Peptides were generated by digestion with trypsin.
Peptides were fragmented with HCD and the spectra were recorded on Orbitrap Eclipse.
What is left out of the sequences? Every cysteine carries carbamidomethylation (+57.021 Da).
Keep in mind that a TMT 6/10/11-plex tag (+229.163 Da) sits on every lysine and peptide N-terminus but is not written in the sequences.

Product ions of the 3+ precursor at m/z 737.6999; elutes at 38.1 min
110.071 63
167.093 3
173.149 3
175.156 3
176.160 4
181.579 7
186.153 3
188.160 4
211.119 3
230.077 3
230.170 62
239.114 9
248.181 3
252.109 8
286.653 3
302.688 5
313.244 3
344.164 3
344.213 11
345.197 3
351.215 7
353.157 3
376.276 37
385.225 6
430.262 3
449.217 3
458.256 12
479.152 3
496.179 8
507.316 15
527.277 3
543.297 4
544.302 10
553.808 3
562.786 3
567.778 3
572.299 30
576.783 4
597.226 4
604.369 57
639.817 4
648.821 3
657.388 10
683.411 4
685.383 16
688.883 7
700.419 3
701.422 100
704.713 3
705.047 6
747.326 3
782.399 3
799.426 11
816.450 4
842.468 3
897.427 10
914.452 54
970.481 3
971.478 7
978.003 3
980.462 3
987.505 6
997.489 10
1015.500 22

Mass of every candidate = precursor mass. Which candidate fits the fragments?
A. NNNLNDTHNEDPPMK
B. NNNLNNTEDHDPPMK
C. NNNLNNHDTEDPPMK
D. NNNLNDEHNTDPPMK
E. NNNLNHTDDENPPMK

Answer A: NNNLNDTHNEDPPMK. The counts of b and y ions that match are 15 for A, 12 for B, 12 for C, 13 for D and 12 for E.

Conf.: 99%
What each peak is: 376.276 y1 +K, 507.316 y2 +M, 604.369 y3 +P, 302.688 y3++, 701.422 y4 +P, 351.215 y4++, 816.450 y5 +D, 344.213 b1 +N, 458.256 b2 +N, 572.299 b3 +N, 685.383 b4 +L, 799.426 b5 +N, 914.452 b6 +D, 1015.500 b7 +T, 576.783 b8++ +H, 683.411 y4-H2O, 782.399 b5-NH3, 897.427 b6-NH3, 997.489 b7-H2O, 567.778 b8-H2O++, 747.326 b11-NH3++, 430.262 a2, 544.302 a3, 657.388 a4, 987.505 a7, 211.119 internal TH-CO, 230.077 internal ND, 239.114 internal TH, 252.109 internal HN, 353.157 internal THN, 496.179 internal HNED, 110.071 immonium H, 230.170 intact tag